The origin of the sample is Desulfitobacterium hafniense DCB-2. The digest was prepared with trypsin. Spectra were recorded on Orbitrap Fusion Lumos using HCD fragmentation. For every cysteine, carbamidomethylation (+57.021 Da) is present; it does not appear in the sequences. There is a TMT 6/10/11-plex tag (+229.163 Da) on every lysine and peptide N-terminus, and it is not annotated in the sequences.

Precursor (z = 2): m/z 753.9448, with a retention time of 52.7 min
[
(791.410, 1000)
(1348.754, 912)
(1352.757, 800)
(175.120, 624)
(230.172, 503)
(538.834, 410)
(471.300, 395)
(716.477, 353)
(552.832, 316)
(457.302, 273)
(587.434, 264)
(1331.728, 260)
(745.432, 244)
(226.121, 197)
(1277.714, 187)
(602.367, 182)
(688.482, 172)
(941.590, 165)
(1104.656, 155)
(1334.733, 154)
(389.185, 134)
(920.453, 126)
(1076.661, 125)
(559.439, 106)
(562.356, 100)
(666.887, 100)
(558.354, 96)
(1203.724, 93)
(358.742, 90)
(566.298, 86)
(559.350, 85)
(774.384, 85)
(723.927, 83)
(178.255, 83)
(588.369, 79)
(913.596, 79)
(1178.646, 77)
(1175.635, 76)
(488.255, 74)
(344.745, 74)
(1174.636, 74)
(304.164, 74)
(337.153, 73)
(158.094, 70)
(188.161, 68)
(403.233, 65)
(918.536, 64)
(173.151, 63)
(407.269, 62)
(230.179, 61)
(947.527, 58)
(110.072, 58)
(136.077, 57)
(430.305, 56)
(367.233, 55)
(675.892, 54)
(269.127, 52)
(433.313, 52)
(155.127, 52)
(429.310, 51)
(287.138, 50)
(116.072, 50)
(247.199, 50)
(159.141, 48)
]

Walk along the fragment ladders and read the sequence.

The precursor at m/z 753.9448 with charge 2+ has a neutral mass of 1505.875 Da.

From a start of water plus a proton (19.018), the y ions read from the C-terminal end:
y1 175.120: +156.102 = R
y2 304.164: +129.044 = E
y3 403.233: +99.069 = V
y4 566.298: +163.065 = Y
y6 791.410: +225.112 = possibly P + Q
y7 920.453: +129.043 = E
Spacing between the final y ion and MH+: 586.43 = K(+229.16) with the terminal +229.16

Take a proton (1.007) as the start and read the b series from the N-terminus:
b1 587.434: +586.427 = K(+229.16) with the terminal +229.16
b2 716.477: +129.043 = E
b4 941.590: +225.113 = possibly P + Q
b5 1104.656: +163.066 = Y
b6 1203.724: +99.068 = V
Last b ion to whole peptide (MH+, less water): 285.15 = possibly E + R, or V + W

Reading, N- to C-terminus: KE[gap 225.113]YVER (unresolved stretches are given as masses).

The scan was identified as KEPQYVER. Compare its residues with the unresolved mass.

The gap of 225.113 is PQ, calculated 225.111.
The peptide's calculated mass is 1505.861 Da.

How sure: 0.99
Fragment ions: 175.12 (y1) | 304.16 (y2) | 403.23 (y3) | 566.30 (y4) | 791.41 (y6) | 920.45 (y7) | 587.43 (b1) | 716.48 (b2) | 941.59 (b4) | 471.30 (b4^2+) | 1104.66 (b5) | 552.83 (b5^2+) | 1203.72 (b6) | 602.37 (b6^2+) | 666.89 (b7^2+) | 158.09 (y1-17) | 287.14 (y2-17) | 774.38 (y6-17) | 559.44 (a1) | 688.48 (a2) | 913.60 (a4) | 1076.66 (a5) | 745.43 (p-17^2+) | 226.12 (int. PQ) | 389.19 (int. PQY) | 488.26 (int. PQYV) | 136.08 (imm(Y)) | 230.17 (cleaved tag)